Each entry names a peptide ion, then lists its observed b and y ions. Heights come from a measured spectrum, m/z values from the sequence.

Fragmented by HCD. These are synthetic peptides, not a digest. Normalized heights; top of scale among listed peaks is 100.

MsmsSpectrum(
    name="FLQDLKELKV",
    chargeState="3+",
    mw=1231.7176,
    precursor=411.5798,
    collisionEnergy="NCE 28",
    msms=[
    (118.086, 25, "y1"),
    (246.181, 39, "y2"),
    (261.160, 39, "b2"),
    (308.705, 13, "y5 2+"),
    (359.265, 22, "y3"),
    (365.247, 62, "y6 2+"),
    (389.218, 7, "b3"),
    (422.761, 10, "y7 2+"),
    (486.790, 74, "y8 2+"),
    (488.308, 38, "y4"),
    (504.245, 20, "b4"),
    (543.332, 100, "y9 2+"),
    (616.403, 38, "y5"),
    (729.487, 23, "y6"),
    (745.424, 6, "b6"),
    (844.514, 59, "y7"),
    (972.572, 10, "y8"),
    (987.551, 3, "b8")
]
)

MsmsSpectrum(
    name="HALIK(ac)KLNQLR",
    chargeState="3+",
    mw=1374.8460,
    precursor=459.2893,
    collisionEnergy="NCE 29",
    msms=[
    (175.119, 22, "y1"),
    (209.103, 70, "b2"),
    (288.203, 11, "y2"),
    (322.187, 24, "b3"),
    (386.245, 4, "y6 2+"),
    (416.262, 27, "y3"),
    (423.782, 30, "b7 2+"),
    (435.271, 33, "b4"),
    (471.298, 32, "y7 2+"),
    (527.840, 22, "y8 2+"),
    (530.305, 100, "y4"),
    (584.382, 45, "y9 2+"),
    (605.377, 42, "b5"),
    (619.901, 47, "y10 2+"),
    (643.389, 87, "y5"),
    (733.472, 4, "b6"),
    (771.484, 43, "y6"),
    (941.589, 15, "y7"),
    (1054.673, 3, "y8")
]
)

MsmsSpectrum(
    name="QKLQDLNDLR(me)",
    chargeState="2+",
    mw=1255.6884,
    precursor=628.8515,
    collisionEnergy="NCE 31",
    msms=[
    (189.135, 23, "y1"),
    (257.161, 8, "b2"),
    (302.219, 53, "y2"),
    (370.245, 23, "b3"),
    (417.246, 6, "y3"),
    (531.289, 19, "y4"),
    (564.822, 22, "y9 2+"),
    (613.330, 2, "b5"),
    (644.373, 42, "y5"),
    (759.400, 57, "y6"),
    (887.458, 59, "y7"),
    (955.484, 6, "b8"),
    (1000.542, 100, "y8")
]
)

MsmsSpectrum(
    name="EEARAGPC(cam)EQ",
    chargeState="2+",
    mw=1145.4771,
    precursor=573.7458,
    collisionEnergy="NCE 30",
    msms=[
    (147.076, 100, "y1"),
    (259.092, 18, "b2"),
    (276.119, 15, "y2"),
    (486.231, 15, "b4"),
    (533.202, 17, "y4"),
    (557.268, 16, "b5"),
    (614.289, 31, "b6"),
    (871.373, 44, "b8"),
    (888.399, 39, "y8"),
    (1000.415, 59, "b9")
]
)

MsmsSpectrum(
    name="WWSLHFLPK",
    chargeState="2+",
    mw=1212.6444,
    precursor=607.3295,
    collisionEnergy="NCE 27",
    msms=[
    (147.113, 5, "y1"),
    (244.166, 61, "y2"),
    (321.192, 1, "y5 2+"),
    (357.250, 9, "y3"),
    (373.166, 24, "b2"),
    (421.250, 4, "y7 2+"),
    (429.208, 1, "b6 2+"),
    (460.198, 5, "b3"),
    (504.318, 12, "y4"),
    (514.290, 15, "y8 2+"),
    (641.377, 16, "y5"),
    (710.341, 3, "b5"),
    (754.461, 10, "y6"),
    (841.493, 100, "y7"),
    (857.409, 7, "b6"),
    (970.493, 24, "b7"),
    (1027.572, 22, "y8"),
    (1067.546, 9, "b8")
]
)

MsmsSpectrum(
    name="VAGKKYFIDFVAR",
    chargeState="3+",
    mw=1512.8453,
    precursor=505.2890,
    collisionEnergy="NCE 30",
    msms=[
    (171.113, 30, "b2"),
    (175.119, 6, "y1"),
    (228.134, 3, "b3"),
    (246.156, 14, "y2"),
    (246.650, 3, "y4 2+"),
    (304.164, 2, "y5 2+"),
    (345.224, 23, "y3"),
    (356.229, 2, "b4"),
    (454.274, 4, "b8 2+"),
    (492.293, 53, "y4"),
    (511.787, 9, "b9 2+"),
    (579.819, 13, "y9 2+"),
    (585.321, 2, "b10 2+"),
    (607.320, 100, "y5"),
    (643.866, 9, "y10 2+"),
    (647.388, 3, "b6"),
    (672.377, 51, "y11 2+"),
    (707.896, 66, "y12 2+"),
    (720.404, 26, "y6"),
    (794.456, 10, "b7"),
    (867.472, 20, "y7"),
    (907.540, 2, "b8"),
    (1030.536, 25, "y8"),
    (1158.631, 6, "y9")
]
)

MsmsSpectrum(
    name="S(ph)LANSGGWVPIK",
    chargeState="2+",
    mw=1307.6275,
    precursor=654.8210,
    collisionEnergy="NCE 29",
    msms=[
    (147.113, 25, "y1"),
    (260.197, 5, "y2"),
    (281.090, 19, "b2"),
    (352.127, 18, "b3"),
    (357.250, 100, "y3"),
    (456.318, 14, "y4"),
    (642.397, 4, "y5"),
    (699.419, 9, "y6"),
    (756.440, 26, "y7"),
    (843.472, 37, "y8"),
    (957.515, 75, "y9"),
    (1028.552, 20, "y10")
]
)

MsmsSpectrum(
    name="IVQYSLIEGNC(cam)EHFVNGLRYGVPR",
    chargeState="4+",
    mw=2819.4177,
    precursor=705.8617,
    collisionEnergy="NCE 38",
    msms=[
    (175.119, 54, "y1"),
    (186.124, 15, "y3 2+"),
    (213.160, 42, "b2"),
    (272.172, 25, "y2"),
    (341.218, 38, "b3"),
    (371.240, 8, "y3"),
    (428.262, 18, "y4"),
    (459.269, 13, "y8 2+"),
    (472.262, 19, "y12 3+"),
    (516.291, 24, "y9 2+"),
    (565.825, 27, "y10 2+"),
    (568.619, 9, "y14 3+"),
    (591.325, 24, "y5"),
    (625.641, 12, "y16 3+"),
    (639.359, 68, "y11 2+"),
    (668.655, 21, "y17 3+"),
    (704.398, 12, "b6"),
    (706.350, 75, "y18 3+"),
    (707.889, 86, "y12 2+"),
    (772.410, 32, "y13 2+"),
    (852.425, 32, "y14 2+"),
    (909.447, 25, "y15 2+"),
    (917.532, 9, "y8"),
    (937.958, 100, "y16 2+"),
    (1002.479, 89, "y17 2+"),
    (1031.574, 8, "y9"),
    (1059.021, 36, "y18 2+"),
    (1115.563, 10, "y19 2+"),
    (1159.079, 16, "y20 2+")
]
)

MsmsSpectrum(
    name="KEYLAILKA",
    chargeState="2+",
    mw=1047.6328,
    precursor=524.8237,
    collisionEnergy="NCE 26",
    msms=[
    (218.150, 100, "y2"),
    (258.145, 14, "b2"),
    (331.234, 34, "y3"),
    (421.208, 10, "b3"),
    (444.318, 14, "y4"),
    (480.300, 7, "b8 2+"),
    (515.355, 21, "y5"),
    (534.292, 17, "b4"),
    (605.329, 21, "b5"),
    (628.439, 10, "y6"),
    (718.413, 59, "b6"),
    (791.503, 38, "y7"),
    (831.497, 100, "b7"),
    (920.545, 45, "y8")
]
)

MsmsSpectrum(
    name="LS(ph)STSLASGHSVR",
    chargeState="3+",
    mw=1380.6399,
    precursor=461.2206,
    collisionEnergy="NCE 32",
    msms=[
    (175.119, 14, "y1"),
    (249.643, 7, "y4 2+"),
    (274.187, 2, "y2"),
    (278.154, 4, "y5 2+"),
    (281.090, 3, "b2"),
    (321.670, 11, "y6 2+"),
    (357.188, 14, "y7 2+"),
    (361.219, 18, "y3"),
    (413.730, 9, "y8 2+"),
    (457.246, 14, "y9 2+"),
    (498.278, 13, "y4"),
    (507.770, 6, "y10 2+"),
    (551.286, 3, "y11 2+"),
    (555.300, 30, "y5"),
    (642.332, 73, "y6"),
    (713.369, 100, "y7"),
    (826.453, 31, "y8"),
    (913.485, 28, "y9"),
    (1014.533, 4, "y10")
]
)